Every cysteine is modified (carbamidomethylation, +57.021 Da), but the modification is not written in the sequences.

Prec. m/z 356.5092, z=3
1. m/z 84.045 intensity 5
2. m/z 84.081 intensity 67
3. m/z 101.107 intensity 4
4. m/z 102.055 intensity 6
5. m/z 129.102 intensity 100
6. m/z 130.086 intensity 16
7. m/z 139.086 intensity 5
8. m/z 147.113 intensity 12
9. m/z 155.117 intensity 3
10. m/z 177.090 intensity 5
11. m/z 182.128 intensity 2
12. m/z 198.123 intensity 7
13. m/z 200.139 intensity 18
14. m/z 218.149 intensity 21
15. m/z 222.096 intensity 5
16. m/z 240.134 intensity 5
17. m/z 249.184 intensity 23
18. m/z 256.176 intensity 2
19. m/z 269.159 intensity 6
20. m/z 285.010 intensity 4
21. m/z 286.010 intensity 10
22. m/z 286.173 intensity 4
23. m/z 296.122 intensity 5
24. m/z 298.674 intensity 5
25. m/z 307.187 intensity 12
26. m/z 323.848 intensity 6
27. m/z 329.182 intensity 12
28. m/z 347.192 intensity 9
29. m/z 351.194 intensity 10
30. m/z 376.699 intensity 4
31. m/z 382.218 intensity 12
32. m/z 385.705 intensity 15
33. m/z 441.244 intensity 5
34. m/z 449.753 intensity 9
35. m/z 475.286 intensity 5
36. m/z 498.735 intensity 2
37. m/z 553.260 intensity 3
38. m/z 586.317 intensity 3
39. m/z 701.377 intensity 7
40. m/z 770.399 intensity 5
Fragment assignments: 129.102 y1-H2O, 84.081 Imm-K-NH3, 218.149 y2, 200.139 b2, 130.086 y1-NH3, 385.705 y7-H3PO4++, 329.182 y3-H2O, 147.113 y1, 351.194 y6++, 449.753 y8-H3PO4++, 347.192 y3, 701.377 y6, 269.159 b3-H3PO4, 102.055 Imm-E, 323.848 precursor-H3PO4+++, 770.399 y7-H3PO4, 475.286 y4, 84.045 Imm-E-H2O, 376.699 b7-H3PO4++, 101.107 Imm-K, 586.317 y5-H2O, 182.128 b2-H2O, 498.735 y8++
Assignment: AKS[+79.9663]PEKEAK (99%)
PTMs: phosphorylation on S3
Elemental formula: C42H75N12O18P
Precursor mass error: -0.2 ppm
Share of listed intensity explained: 75%
Backbone bonds with an ion: 7 of 8
Residues whose order the peaks leave open: P4-E5

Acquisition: The study's record names Macaca mulatta and Rattus norvegicus. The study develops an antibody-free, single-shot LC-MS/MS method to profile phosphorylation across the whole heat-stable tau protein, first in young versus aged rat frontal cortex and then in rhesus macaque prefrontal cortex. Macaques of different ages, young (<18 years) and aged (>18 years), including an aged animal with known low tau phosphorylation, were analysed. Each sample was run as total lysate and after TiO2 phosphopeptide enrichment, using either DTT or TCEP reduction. Recorded for this sample: material: dorsolateral prefrontal cortex; time: 28.6 years of age; age group: aged; extract: heat-stable fraction, TiO2 phosphopeptide enrichment. The enzyme used for digestion was trypsin. Acquired on Q Exactive.